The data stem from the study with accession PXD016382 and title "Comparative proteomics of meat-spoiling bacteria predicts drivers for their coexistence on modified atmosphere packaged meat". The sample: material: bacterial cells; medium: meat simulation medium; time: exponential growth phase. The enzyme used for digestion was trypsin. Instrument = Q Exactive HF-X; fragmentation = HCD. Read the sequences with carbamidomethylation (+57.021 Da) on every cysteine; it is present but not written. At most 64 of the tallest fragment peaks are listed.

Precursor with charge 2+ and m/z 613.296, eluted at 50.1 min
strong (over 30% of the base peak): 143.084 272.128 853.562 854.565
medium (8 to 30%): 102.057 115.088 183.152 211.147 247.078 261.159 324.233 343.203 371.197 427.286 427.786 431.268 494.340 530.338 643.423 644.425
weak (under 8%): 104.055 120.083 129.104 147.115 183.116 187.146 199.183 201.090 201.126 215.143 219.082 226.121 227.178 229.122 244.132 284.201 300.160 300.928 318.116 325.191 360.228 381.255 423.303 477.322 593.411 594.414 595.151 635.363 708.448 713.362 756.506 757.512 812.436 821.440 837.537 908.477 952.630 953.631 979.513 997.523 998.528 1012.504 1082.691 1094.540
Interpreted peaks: 261.16 is y2, 247.08 is b2, 244.13 is y2-NH3, 104.06 is imm M, 129.10 is y1-H2O, 147.12 is y1, 219.08 is a2, 979.51 is y8, 120.08 is imm F, 908.48 is y7, 318.12 is b3, 1094.54 is y9, 635.36 is y5, 821.44 is y6
Leading candidate: MDASWNFINK [fairly high]
Calculated mass: 1224.5597 Da; Share of listed intensity explained: 10%; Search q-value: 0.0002; Protein: Valine--tRNA ligase (valS, A0AAW8RCY7)
Looks chimeric with: AAEVPIIVAVNK, charge 2, m/z 612.38; its peaks: 143.08 is b2, 272.13 is b3, 360.23 is y3, 371.20 is b4, 431.27 is y4, 530.34 is y5, 643.42 is y6, 756.51 is y7, 853.56 is y8, 952.63 is y9